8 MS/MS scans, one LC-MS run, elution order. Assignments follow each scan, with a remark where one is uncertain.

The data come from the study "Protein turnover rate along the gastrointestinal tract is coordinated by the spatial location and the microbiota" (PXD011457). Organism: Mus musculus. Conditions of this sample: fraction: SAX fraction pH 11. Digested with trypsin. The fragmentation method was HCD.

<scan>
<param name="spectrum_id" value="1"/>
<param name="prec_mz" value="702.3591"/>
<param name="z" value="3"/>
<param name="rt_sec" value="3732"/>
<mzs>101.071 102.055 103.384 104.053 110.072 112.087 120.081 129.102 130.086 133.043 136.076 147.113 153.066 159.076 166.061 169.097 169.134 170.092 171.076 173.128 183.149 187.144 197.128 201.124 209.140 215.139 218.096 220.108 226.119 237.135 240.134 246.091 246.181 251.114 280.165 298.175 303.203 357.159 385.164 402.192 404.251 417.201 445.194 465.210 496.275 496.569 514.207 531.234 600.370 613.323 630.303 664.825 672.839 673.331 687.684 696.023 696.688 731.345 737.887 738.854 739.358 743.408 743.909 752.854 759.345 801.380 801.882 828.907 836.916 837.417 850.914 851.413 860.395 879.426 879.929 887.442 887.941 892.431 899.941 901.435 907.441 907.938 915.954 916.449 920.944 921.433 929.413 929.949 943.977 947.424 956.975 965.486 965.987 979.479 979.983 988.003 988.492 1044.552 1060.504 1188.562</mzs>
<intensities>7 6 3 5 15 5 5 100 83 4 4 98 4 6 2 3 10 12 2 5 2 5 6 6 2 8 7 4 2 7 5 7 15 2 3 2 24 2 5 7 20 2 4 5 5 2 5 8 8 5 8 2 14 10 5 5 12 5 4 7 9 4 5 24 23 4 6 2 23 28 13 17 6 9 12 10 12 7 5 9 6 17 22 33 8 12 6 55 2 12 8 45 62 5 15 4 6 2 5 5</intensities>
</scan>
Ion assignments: 147.11 y1 +K; 246.18 y2 +V; 303.20 y3 +G; 404.25 y4 +T; 600.37 y6 +PV; 1044.55 y9 +QRC(cam); 737.89 y13++; 246.09 b2 +NM; 402.19 b3 +R; 531.23 b4 +E; 630.30 b5 +V; 759.35 b6 +E; 860.40 b7 +T; 947.42 b8 +S; 1060.50 b9 +L; 1188.56 b10 +Q; 672.84 b11++ +R; 752.85 b12++ +C(cam); 801.38 b13++ +P; 850.91 b14++ +V; 901.44 b15++ +T; 929.95 b16++ +G; 979.48 b17++ +V; 129.10 y1-H2O; 130.09 y1-NH3; 385.16 b3-NH3; 514.21 b4-NH3; 929.41 b8-H2O; 465.21 b8-H2O++; 892.43 b15-H2O++; 920.94 b16-H2O++; 921.43 b16-NH3++; 218.10 a2; 731.35 a6; 696.02 precursor-H2O+++; 159.08 internal TG; 169.13 internal PV-CO; 173.13 internal SL-CO; 197.13 internal PV; 201.12 internal SL; 280.17 internal PVT-H2O; 298.18 internal PVT; 357.16 internal C(cam)PV; 417.20 internal VETS; 445.19 internal QRC(cam); 101.07 immonium Q; 102.06 immonium E; 104.05 immonium M; 112.09 immonium R-NH3; 133.04 immonium C(cam); 801.88 b13++ 13C; 851.41 b14++ 13C; 979.98 b17++ 13C
First choice: NMREVETSLQRC(cam)PVTGVK selected as M+1
Assignment confidence: 99%

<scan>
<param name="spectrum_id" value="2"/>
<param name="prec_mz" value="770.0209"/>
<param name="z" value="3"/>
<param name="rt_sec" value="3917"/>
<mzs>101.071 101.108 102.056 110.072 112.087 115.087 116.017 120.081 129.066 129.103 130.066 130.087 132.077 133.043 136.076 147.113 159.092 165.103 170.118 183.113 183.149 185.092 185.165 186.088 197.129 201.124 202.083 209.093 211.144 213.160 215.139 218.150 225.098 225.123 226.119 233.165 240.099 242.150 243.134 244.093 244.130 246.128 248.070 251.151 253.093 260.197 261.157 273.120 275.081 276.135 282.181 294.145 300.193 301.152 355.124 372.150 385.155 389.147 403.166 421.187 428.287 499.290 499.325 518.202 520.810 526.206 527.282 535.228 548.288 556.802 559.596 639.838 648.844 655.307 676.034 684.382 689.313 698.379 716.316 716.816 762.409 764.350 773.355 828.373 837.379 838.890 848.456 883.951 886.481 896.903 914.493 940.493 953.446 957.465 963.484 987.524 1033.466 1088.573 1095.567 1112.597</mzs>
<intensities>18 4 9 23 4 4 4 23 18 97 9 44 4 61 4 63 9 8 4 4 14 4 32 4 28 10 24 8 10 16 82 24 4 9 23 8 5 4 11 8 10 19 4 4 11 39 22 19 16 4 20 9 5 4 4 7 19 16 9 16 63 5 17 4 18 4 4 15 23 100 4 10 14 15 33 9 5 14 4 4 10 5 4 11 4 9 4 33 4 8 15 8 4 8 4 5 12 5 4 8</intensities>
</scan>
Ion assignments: 147.11 y1 +K; 261.16 y2 +N; 421.19 y3 +C(cam); 535.23 y4 +N; 838.89 y13++; 243.13 b2 +EI; 403.17 b3 +C(cam); 773.36 b12++; 837.38 b13++ +Q; 129.10 y1-H2O; 130.09 y1-NH3; 244.13 y2-NH3; 518.20 y4-NH3; 225.12 b2-H2O; 385.16 b3-H2O; 764.35 b12-H2O++; 828.37 b13-H2O++; 102.06 a1; 215.14 a2; 389.15 internal C(cam)LD; 526.21 internal C(cam)LDH; 101.07 immonium Q; 101.11 immonium K; 110.07 immonium H; 112.09 immonium R-NH3; 133.04 immonium C(cam); 136.08 immonium Y
First choice: EIC(cam)LDHLYRGC(cam)QQVNC(cam)NK selected as M+1
Assignment confidence: 98%

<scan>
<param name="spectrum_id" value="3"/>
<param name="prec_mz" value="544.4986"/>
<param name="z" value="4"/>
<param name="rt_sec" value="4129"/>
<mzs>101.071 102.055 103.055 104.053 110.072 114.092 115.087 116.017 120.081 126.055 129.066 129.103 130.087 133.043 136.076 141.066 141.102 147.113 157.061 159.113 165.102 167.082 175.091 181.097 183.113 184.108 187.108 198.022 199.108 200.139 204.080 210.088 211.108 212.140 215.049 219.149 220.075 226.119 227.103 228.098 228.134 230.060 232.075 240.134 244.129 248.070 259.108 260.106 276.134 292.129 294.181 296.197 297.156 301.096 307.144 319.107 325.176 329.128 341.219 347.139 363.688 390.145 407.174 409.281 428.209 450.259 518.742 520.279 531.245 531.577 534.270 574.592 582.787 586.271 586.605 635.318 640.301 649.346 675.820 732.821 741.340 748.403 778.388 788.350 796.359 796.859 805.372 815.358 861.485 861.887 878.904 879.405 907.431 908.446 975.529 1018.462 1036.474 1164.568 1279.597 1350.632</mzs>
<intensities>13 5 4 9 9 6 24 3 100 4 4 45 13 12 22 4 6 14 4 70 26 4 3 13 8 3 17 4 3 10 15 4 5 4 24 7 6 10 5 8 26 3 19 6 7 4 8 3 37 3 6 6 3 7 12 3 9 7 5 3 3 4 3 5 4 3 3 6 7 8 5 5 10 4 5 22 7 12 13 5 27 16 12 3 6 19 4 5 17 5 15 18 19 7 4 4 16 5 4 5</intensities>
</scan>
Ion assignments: 147.11 y1 +K; 307.14 y2 +C(cam); 649.35 y5 +SRV; 325.18 y5++; 778.39 y6 +E; 907.43 y7 +E; 1036.47 y8 +E; 518.74 y8++; 1164.57 y9 +K; 582.79 y9++; 1279.60 y10 +D; 640.30 y10++; 1350.63 y11 +A; 675.82 y11++; 741.34 y12++ +M; 805.37 y13++ +Q; 878.90 y14++ +F; 586.27 y14+++; 232.08 b2 +AC(cam); 319.11 b3 +S; 129.10 y1-H2O; 130.09 y1-NH3; 1018.46 y8-H2O; 732.82 y12-NH3++; 796.36 y13-H2O++; 796.86 y13-NH3++; 301.10 b3-H2O; 204.08 a2; 329.13 internal C(cam)SV-H2O; 347.14 internal C(cam)SV; 407.17 internal FQM; 101.07 immonium Q; 102.06 immonium E; 104.05 immonium M; 120.08 immonium F; 133.04 immonium C(cam); 586.61 y14+++ 13C; 879.41 y14++ 13C
First choice: AC(cam)SVFQMADKEEESRVC(cam)K selected as M+1
Assignment confidence: 99%

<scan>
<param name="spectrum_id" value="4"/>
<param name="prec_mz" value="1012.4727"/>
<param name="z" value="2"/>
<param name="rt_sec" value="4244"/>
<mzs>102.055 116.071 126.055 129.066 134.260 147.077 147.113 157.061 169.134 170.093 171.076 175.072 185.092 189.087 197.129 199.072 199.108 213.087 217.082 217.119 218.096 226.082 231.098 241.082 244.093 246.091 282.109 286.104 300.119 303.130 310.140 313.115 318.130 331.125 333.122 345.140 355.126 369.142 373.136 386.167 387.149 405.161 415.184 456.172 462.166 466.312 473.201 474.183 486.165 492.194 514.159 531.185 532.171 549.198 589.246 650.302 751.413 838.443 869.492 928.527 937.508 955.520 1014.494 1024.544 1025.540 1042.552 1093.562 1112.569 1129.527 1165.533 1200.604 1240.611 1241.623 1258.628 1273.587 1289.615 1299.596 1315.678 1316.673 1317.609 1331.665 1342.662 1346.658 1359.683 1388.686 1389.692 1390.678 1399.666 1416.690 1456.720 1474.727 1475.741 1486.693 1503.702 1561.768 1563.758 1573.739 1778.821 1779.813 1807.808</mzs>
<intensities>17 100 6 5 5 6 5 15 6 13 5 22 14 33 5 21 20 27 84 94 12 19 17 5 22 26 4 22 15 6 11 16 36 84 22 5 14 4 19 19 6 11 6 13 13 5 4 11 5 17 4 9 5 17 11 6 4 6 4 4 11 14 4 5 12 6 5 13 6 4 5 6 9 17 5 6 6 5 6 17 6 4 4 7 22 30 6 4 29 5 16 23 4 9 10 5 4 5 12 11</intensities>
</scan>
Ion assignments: 116.07 y1 +P; 217.12 y2 +T; 1165.53 y11; 1474.73 y14 +PVL; 1561.77 y15 +S; 217.08 b2 +SE; 331.13 b3 +N; 462.17 b4 +M; 549.20 b5 +S; 1014.49 b9; 1129.53 b10 +D; 1317.61 b12 +ST; 1416.69 b13 +V; 1503.70 b14 +S; 199.11 y2-H2O; 415.18 y4-H2O; 589.25 y6-H2O; 1359.68 y13-H2O; 1456.72 y14-H2O; 199.07 b2-H2O; 313.12 b3-H2O; 531.19 b5-H2O; 532.17 b5-NH3; 1299.60 b12-H2O; 650.30 b12-H2O++; 1399.67 b13-NH3; 1486.69 b14-NH3; 189.09 a2; 303.13 a3; 1289.62 a12; 1388.69 a13; 147.08 internal SS-CO; 157.06 internal SS-H2O; 169.13 internal PV-CO; 175.07 internal SS; 185.09 internal SP; 197.13 internal PV; 213.09 internal ET-H2O; 218.10 internal NM-CO; 226.08 internal EN-H2O; 231.10 internal ET; 244.09 internal EN; 246.09 internal NM; 300.12 internal SET-H2O; 318.13 internal SET; 333.12 internal NMS; 405.16 internal SSET; 466.31 internal PVLR; 102.06 immonium E; 1389.69 a13 13C; 1475.74 y14 13C
First choice: SENMSPVLRDSTVSSSETP selected as M+1
Assignment confidence: 99%

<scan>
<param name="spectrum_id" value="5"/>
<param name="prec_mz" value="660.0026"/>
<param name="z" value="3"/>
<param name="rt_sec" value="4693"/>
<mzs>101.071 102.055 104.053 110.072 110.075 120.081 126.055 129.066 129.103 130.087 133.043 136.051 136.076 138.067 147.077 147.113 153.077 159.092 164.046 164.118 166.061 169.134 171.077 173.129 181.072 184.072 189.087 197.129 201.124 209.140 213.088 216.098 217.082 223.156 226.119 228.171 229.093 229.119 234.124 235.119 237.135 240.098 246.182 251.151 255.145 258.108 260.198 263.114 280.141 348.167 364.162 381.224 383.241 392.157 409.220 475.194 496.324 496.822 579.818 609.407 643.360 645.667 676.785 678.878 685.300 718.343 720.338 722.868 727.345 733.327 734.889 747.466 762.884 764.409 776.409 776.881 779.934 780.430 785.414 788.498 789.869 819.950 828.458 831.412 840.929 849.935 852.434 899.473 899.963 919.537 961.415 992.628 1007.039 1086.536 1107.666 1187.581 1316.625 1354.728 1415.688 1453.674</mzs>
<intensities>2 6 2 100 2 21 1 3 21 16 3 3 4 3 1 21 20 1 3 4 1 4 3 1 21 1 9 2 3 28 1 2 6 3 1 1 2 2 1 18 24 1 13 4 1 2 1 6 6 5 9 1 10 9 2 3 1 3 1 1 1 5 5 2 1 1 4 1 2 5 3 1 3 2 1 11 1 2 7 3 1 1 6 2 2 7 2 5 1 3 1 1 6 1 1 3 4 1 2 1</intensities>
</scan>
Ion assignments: 147.11 y1 +K; 246.18 y2 +V; 383.24 y3 +H; 496.32 y4 +L; 609.41 y5 +L; 496.82 y8++ +VQR; 1107.67 y9 +D; 1354.73 y11 +SC(cam); 734.89 y12++ +N; 785.41 y13++ +T; 849.94 y14++ +E; 899.47 y15++ +V; 181.07 b1 +(carb)-H; 280.14 b2 +V; 685.30 b11++; 129.10 y1-H2O; 130.09 y1-NH3; 228.17 y2-H2O; 776.41 y13-H2O++; 840.93 y14-H2O++; 676.79 b11-NH3++; 733.33 b12-NH3++; 789.87 b13-NH3++; 153.08 a1; 201.12 internal VE-CO; 209.14 internal HV-CO; 216.10 internal TN; 223.16 internal LH-CO; 229.12 internal VE; 237.14 internal HV; 251.15 internal LH; 101.07 immonium Q; 102.06 immonium E; 110.07 immonium H; 133.04 immonium C(cam)
First choice: (carb)-HVETNSC(cam)DVQRLLHVK
Assignment confidence: 90%

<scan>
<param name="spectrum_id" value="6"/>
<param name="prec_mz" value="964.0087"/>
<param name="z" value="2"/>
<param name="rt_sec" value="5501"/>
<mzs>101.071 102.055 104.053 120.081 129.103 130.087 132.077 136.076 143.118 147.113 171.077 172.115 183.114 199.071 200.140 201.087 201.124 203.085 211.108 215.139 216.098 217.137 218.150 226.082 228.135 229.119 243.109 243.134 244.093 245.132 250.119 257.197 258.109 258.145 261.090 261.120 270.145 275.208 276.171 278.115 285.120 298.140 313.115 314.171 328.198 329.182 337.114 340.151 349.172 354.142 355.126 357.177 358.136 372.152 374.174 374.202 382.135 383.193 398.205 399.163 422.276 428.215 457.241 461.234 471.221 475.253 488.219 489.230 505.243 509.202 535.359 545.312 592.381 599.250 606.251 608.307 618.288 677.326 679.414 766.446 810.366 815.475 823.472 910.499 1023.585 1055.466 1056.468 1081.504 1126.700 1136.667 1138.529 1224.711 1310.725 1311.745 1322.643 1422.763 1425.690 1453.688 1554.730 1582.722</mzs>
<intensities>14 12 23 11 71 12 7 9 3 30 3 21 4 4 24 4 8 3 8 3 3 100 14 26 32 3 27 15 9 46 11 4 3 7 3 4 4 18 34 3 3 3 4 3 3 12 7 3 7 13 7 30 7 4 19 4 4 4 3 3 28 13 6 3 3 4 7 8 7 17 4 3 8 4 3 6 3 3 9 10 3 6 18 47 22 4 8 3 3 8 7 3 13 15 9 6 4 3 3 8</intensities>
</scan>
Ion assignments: 147.11 y1 +K; 275.21 y2 +K; 422.28 y3 +F; 535.36 y4 +I; 592.38 y5 +G; 679.41 y6 +S; 766.45 y7 +S; 823.47 y8 +G; 910.50 y9 +S; 1023.59 y10 +L; 1136.67 y11 +L; 1310.73 y13 +SS; 245.13 b2 +ML; 374.17 b3 +E; 488.22 b4 +N; 129.10 y1-H2O; 130.09 y1-NH3; 257.20 y2-H2O; 599.25 b5-NH3; 217.14 a2; 258.15 internal LSG; 354.14 internal ENQ-H2O; 357.18 internal LEN; 372.15 internal ENQ; 101.07 immonium Q; 102.06 immonium E; 104.05 immonium M; 120.08 immonium F
First choice: MLENQSSLLSGSSGIFKK selected as M+1
Assignment confidence: 99%

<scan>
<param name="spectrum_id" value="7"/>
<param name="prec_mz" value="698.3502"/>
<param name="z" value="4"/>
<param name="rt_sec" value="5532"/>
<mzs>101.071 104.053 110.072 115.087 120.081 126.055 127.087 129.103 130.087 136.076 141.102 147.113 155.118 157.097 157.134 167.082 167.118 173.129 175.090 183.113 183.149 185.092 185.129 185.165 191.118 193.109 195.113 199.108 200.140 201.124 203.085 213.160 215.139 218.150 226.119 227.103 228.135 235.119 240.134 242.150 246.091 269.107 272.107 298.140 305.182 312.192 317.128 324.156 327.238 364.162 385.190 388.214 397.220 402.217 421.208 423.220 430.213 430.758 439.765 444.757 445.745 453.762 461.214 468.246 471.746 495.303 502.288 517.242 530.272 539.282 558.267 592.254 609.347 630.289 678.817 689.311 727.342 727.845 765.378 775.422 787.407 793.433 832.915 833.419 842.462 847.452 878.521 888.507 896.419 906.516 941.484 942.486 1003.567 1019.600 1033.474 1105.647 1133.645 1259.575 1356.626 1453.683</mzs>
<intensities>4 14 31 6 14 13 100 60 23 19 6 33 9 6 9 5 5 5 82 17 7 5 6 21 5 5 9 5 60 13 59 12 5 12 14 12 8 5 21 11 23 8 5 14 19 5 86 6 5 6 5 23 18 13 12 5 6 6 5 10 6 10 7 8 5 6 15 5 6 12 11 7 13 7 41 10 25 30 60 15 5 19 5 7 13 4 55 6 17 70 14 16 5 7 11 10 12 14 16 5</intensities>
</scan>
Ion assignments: 147.11 y1 +K; 218.15 y2 +A; 305.18 y3 +S; 468.25 y4 +Y; 539.28 y5 +A; 765.38 y7 +PE; 896.42 y8 +M; 1033.47 y9 +H; 517.24 y9++; 1259.58 y11 +PE; 630.29 y11++; 1356.63 y12 +P; 678.82 y12++; 1453.68 y13 +P; 727.34 y13++; 203.09 b2 +AM; 317.13 b3 +N; 430.21 b4 +I; 129.10 y1-H2O; 130.09 y1-NH3; 200.14 y2-H2O; 201.12 y2-NH3; 175.09 a2; 402.22 a4; 298.14 internal PEA; 324.16 internal PPE; 364.16 internal PEH; 421.21 internal PPPE; 461.21 internal PPEH; 495.30 internal PQIR; 558.27 internal PPPEH; 592.25 internal PPEHM; 689.31 internal PPPEHM; 101.07 immonium Q; 104.05 immonium M; 110.07 immonium H; 136.08 immonium Y; 727.85 y13++ 13C
First choice: AMNIPQIRN(deam)PSLPPPEHMPEAYSAK selected as M+1
Assignment confidence: 70%
Not ruled out: AMNIPQ(deam)IRNPSLPPPEHMPEAYSAK selected as M+1 [15%]; something else [15%]

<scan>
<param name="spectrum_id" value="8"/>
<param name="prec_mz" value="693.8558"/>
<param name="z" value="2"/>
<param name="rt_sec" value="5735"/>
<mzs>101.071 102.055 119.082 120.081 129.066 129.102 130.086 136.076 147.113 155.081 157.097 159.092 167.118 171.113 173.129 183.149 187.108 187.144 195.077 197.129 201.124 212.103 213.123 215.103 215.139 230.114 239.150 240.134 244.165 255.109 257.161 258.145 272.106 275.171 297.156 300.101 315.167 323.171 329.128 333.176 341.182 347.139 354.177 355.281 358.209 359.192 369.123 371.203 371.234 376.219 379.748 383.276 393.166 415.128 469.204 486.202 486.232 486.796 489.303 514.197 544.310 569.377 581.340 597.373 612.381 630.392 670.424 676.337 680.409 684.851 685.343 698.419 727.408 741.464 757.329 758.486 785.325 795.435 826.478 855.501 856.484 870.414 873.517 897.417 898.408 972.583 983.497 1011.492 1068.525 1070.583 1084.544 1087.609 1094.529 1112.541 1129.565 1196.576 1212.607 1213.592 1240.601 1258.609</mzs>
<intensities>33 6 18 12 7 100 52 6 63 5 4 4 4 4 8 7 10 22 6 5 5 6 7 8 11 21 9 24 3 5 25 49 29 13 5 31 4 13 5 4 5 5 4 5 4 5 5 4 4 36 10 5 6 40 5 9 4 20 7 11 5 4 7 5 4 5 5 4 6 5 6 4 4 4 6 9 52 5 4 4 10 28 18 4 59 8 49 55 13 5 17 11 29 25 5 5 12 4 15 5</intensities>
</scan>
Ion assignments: 147.11 y1 +K; 275.17 y2 +Q; 376.22 y3 +T; 489.30 y4 +I; 758.49 y6 +RL; 379.75 y6++; 873.52 y7 +D; 972.58 y8 +V; 486.80 y8++; 1087.61 y9 +D; 544.31 y9++; 300.10 b3 +C(pyrocam)GV; 415.13 b4 +D; 514.20 b5 +V; 785.33 b7 +DR; 393.17 b7++; 898.41 b8 +L; 1011.49 b9 +I; 1112.54 b10 +T; 1240.60 b11 +Q; 129.10 y1-H2O; 130.09 y1-NH3; 257.16 y2-H2O; 258.15 y2-NH3; 358.21 y3-H2O; 359.19 y3-NH3; 741.46 y6-NH3; 371.23 y6-NH3++; 855.50 y7-H2O; 856.48 y7-NH3; 1070.58 y9-NH3; 1094.53 b10-H2O; 272.11 a3; 486.20 a5; 757.33 a7; 870.41 a8; 983.50 a9; 1084.54 a10; 1212.61 a11; 684.85 precursor-H2O++; 685.34 precursor-NH3++; 157.10 internal GV; 187.11 internal VD-CO; 187.14 internal IT-CO; 197.13 internal IT-H2O; 212.10 internal TQ-H2O; 215.10 internal VD; 215.14 internal IT; 230.11 internal TQ; 371.20 internal VDR; 383.28 internal RLI; 486.23 internal DVDR; 101.07 immonium Q
First choice: C(pyrocam)GVDVDRLITQK
Assignment confidence: 70%
Not ruled out: something else [30%]